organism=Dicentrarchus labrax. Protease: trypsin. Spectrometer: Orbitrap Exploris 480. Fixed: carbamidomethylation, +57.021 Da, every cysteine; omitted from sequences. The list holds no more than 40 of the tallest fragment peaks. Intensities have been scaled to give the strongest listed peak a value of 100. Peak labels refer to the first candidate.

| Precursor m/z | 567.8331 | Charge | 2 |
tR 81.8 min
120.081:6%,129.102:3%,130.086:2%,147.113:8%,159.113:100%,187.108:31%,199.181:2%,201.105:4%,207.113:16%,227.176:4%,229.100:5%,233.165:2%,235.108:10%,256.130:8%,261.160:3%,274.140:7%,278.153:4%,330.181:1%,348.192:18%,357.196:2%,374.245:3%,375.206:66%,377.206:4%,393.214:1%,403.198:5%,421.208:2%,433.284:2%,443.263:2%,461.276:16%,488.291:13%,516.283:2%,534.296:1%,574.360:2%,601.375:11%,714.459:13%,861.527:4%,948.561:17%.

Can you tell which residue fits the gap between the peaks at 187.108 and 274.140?
The residue mass of serine (S) is 87.032, which matches the gap of 87.032.

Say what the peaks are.
147.113 y1 | 278.153 y2 | 375.206 y3 | 488.291 y4 | 601.375 y5 | 714.459 y6 | 861.527 y7 | 948.561 y8 | 187.108 b2 | 274.140 b3 | 421.208 b4 | 534.296 b5 | 129.102 y1-H2O | 130.086 y1-NH3 | 357.196 y3-H2O | 256.130 b3-H2O | 403.198 b4-H2O | 516.283 b5-H2O | 159.113 a2 | 393.214 a4 | 199.181 internal II-CO | 201.105 internal PM-CO | 207.113 internal SF-CO | 227.176 internal II | 229.100 internal PM | 233.165 internal FI-CO | 235.108 internal SF | 261.160 internal FI | 330.181 internal SFI-H2O | 348.192 internal SFI | 374.245 internal FII | 461.276 internal SFII | 120.081 immonium F

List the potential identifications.
SVSFIIIPMK
P(correct): 99%

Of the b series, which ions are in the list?
b2, b3, b4 and b5.

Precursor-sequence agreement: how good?
Calculated m/z 567.8332 implies an error of -0.2 ppm.